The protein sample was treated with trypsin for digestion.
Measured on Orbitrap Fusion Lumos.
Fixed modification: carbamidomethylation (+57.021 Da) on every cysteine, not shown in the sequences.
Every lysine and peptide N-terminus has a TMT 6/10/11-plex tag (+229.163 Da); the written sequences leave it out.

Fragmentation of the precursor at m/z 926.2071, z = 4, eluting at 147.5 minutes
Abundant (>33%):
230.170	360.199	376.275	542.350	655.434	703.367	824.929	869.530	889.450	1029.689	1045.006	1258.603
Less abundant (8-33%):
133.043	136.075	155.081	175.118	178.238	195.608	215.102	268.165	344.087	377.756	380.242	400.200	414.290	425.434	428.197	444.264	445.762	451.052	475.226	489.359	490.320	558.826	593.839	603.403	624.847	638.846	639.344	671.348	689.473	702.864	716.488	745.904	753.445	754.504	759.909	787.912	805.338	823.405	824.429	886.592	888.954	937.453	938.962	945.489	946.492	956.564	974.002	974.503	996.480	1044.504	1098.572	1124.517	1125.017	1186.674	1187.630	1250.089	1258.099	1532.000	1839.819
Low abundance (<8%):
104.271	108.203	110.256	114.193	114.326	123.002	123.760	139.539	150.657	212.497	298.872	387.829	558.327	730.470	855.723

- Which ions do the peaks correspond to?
    175.118 y1 +R
  360.199 y3 +NA
  475.226 y4 +N[Deamidated]
  671.348 y6 +PV
  558.327 y8^2 +SK
  1186.674 y9 +A
  593.839 y9^2
  787.912 y12^2 +SWD
  1044.504 y16^2
  1124.517 y17^2 +C
  1258.099 y20^2 +PGL
  414.290 b2 +AL
  542.350 b4 +GA
  655.434 b5 +L
  754.504 b6 +V
  869.530 b7 +D
  956.564 b8 +S
  1187.630 b10 +CA
  1098.572 b9-H2O
  268.165 internal PGL
  428.197 internal PGLC
  133.043 immonium C(cam)
  230.170 intact tag
  1045.006 y16^2 M+1
  1125.017 y17^2 M+1
  1258.603 y20^2 M+1

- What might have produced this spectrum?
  {"ALGALVDSCAPGLCPDWDSWDASKPVN[Deamidated]NAR": "98%"}

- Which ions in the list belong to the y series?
  y1, y3, y4, y6, y8, y9, y12, y16, y17 and y20.

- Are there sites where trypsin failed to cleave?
  It has none.

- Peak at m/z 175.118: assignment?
  Ion y1 is the peak at m/z 175.118: the last residue (R), charge 1+.